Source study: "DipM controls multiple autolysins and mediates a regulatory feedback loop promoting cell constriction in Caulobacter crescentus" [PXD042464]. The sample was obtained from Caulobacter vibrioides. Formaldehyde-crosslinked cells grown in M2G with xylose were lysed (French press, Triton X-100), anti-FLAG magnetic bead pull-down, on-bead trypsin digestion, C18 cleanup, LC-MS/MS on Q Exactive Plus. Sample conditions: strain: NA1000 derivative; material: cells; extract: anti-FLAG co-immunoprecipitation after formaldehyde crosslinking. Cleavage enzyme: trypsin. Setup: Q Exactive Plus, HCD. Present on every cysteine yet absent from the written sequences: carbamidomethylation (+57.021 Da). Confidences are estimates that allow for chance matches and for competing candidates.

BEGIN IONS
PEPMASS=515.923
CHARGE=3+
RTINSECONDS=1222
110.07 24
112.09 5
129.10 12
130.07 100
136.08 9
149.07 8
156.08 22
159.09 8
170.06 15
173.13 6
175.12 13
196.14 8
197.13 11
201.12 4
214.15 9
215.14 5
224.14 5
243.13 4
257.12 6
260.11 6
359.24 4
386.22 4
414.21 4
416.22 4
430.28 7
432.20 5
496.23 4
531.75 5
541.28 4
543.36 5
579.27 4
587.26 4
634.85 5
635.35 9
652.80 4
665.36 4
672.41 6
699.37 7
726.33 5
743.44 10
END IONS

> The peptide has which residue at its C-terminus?
Residue: histidine (H).

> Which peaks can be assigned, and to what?
m/z 156.08: y_1 +H
m/z 257.12: y_2 +T
m/z 579.27: y_5 +GHQ
m/z 726.33: y_6 +F
m/z 432.20: y_7 2+ +H
m/z 496.23: y_9 2+ +GA
m/z 531.75: y_10 2+ +A
m/z 652.80: y_12 2+ +LE
m/z 587.26: y_11-H2O 2+
m/z 224.14: b_2-H2O
m/z 665.36: b_7-H2O
m/z 214.15: a_2
m/z 110.07: immonium H

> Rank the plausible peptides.
QLLEAGAHFGHQTH
Match probability: 99%

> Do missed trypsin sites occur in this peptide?
None present.